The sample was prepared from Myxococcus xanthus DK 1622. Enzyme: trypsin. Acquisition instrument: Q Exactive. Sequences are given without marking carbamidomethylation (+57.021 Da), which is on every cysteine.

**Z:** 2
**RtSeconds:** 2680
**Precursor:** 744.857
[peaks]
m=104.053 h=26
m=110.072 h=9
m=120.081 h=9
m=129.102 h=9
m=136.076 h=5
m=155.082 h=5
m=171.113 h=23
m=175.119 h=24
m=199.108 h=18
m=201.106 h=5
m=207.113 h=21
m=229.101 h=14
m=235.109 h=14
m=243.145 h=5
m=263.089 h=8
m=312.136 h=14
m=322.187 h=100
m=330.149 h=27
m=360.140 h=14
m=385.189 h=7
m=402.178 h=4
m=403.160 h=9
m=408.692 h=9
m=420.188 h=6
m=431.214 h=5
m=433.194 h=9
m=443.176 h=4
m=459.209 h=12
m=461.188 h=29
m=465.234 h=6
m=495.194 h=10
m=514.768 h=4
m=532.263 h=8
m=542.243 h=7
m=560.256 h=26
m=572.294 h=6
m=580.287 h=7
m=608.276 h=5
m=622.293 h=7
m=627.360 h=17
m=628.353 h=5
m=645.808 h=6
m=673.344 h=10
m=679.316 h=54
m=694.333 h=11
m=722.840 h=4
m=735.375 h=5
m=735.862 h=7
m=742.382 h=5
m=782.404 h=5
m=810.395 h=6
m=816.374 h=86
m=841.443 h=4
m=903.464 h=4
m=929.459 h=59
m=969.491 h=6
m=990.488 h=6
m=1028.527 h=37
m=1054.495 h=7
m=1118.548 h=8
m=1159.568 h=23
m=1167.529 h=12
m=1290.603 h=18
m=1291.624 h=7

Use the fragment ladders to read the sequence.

For the precursor at m/z 744.857 in charge state 2+, the neutral mass is 1487.699 Da.

y series, C-terminal residue first, counted from water plus a proton (19.018):
y1 175.119: +156.101 = R
y2 322.187: +147.068 = F
y(n) 622.293: +300.106 = a gap, perhaps H + Y, or N + W
y(n) 679.316: +57.023 = G
y(n) 816.374: +137.058 = H
y(n) 929.459: +113.085 = L/I
y(n) 1028.527: +99.068 = V
y(n) 1159.568: +131.041 = M
y(n) 1290.603: +131.035 = M
Intact peptide (MH+) less the final y ion: 198.10 = a gap, perhaps P + T

Here is the b series, read from the N-terminus and starting from a proton (1.007):
b2 199.108: +198.101 = a gap, perhaps P + T
b3 330.149: +131.041 = M
b4 461.188: +131.039 = M
b5 560.256: +99.068 = V
b6 673.344: +113.088 = L/I
b7 810.395: +137.051 = H
b(n) 1167.529: +357.134 = a gap (residues unknown)
From the final b ion to the whole peptide (MH+ minus water): 303.17 = a gap, perhaps F + R

That gives (198.101 Da)MMVLHG(300.106 Da)FR; these steps do not settle the rest. I and L are not distinguished.

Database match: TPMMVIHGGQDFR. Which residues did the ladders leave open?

TP weighs 198.100, for the gap of 198.101.
GQD weighs 300.107, for the gap of 300.106.
Whole peptide: calculated 1487.701 Da, measured 1487.699.

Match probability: 99%
Annotated peaks: 322.187: y2, 816.374: y7, 929.459: y8, 679.316: y6, 1028.527: y9, 461.188: b4, 330.149: b3, 560.256: b5, 104.053: Imm-M, 175.119: y1, 171.113: a2, 1159.568: y10, 199.108: b2, 1290.603: y11, 360.140: internal-PMM, 229.101: internal-PM, 312.136: b3-H2O, 459.209: internal-PMMV, 1167.529: b11, 694.333: y12²⁺, 673.344: b6, 120.081: Imm-F, 408.692: y7²⁺, 433.194: a4, 110.072: Imm-H, 263.089: internal-MM, 532.263: a5, 542.243: b5-H2O, 580.287: y10²⁺, 622.293: y5, 420.188: y3-NH3, 465.234: y8²⁺, 810.395: b7, 645.808: y11²⁺, 572.294: internal-PMMVI, 201.106: internal-PM-CO, 782.404: a7, 514.768: y9²⁺, 443.176: b4-H2O